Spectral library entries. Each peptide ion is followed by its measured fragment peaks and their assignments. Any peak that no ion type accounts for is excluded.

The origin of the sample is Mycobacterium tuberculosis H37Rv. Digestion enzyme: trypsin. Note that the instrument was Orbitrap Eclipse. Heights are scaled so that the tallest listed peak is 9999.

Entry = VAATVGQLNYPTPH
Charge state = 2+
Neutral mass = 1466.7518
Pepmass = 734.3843
# m/z;intensité;attribution
136.075;815;immonium Y
143.118;2060;a(2)
171.112;2417;b(2)
186.086;1057;int. GQ
226.118;1167;int. AAT-18
235.121;965;y(2)-18
242.150;2298;b(3)
244.130;976;int. AAT
253.130;5683;y(2)
325.187;3779;b(4)-18
343.200;1192;b(4)
424.256;1611;b(5)-18
433.218;2055;y(4)-18
451.231;5698;y(4)
563.293;935;y(10)^2
614.297;2417;y(5)
728.336;1918;y(6)
841.421;2531;y(7)
1009.471;1810;y(9)-17
1026.499;9999;y(9)
1108.530;1194;y(10)-17
1125.572;3425;y(10)
1226.615;1213;y(11)
Estimated confidence: 0.99

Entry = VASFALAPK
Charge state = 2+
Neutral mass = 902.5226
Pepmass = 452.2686
# m/z;intensité;attribution
120.081;3177;immonium F
129.102;5691;y(1)-18
130.086;3986;y(1)-17
143.118;9999;a(2)
147.113;4566;y(1)
171.113;5413;b(2)
244.166;9244;y(2)
288.135;1973;int. ASF-18
306.147;3287;int. ASF
315.203;3940;y(3)
377.184;1706;int. ASFA
499.325;1888;y(5)
733.424;3632;y(7)
804.458;2428;y(8)
Estimated confidence: 0.99

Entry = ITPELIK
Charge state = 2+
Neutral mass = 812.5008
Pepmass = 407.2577
# m/z;intensité;attribution
129.102;2126;y(1)-18
130.086;997;y(1)-17
147.112;1733;y(1)
187.144;6503;a(2)
197.128;774;b(2)-18
215.138;2093;b(2)
260.197;1703;y(2)
300.192;1765;y(5)^2
312.192;318;b(3)
328.151;792;int. TPE
340.187;9999;int. PEL
373.282;2042;y(3)
441.234;772;b(4)
453.272;1323;int. PELI
502.323;1366;y(4)
599.377;6874;y(5)
700.425;1258;y(6)
Estimated confidence: 0.99

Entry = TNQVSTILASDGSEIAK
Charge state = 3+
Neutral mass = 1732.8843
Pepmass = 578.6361
# m/z;intensité;attribution
129.102;1265;y(1)-18
130.086;818;y(1)-17
131.081;1329;int. AS-28
147.113;778;y(1)
157.133;1770;int. LA-28
159.076;1091;int. AS
185.128;1296;int. LA
187.144;2118;int. TI-28
200.138;1290;y(2)-18
215.140;1080;int. TI
216.097;760;b(2)
218.150;942;y(2)
228.135;700;int. QV
331.237;1726;y(3)
344.158;1561;b(3)
443.225;2008;b(4)
604.332;4189;y(6)
613.291;1784;b(6)-18
631.301;1338;b(6)
719.359;4880;y(7)
726.376;2827;b(7)-18
744.387;2580;b(7)
788.384;770;y(8)-18
806.391;9999;y(8)
859.414;2044;y(9)-18
877.425;6762;y(9)
972.511;1705;y(10)-18
990.512;2768;y(10)
Estimated confidence: 0.99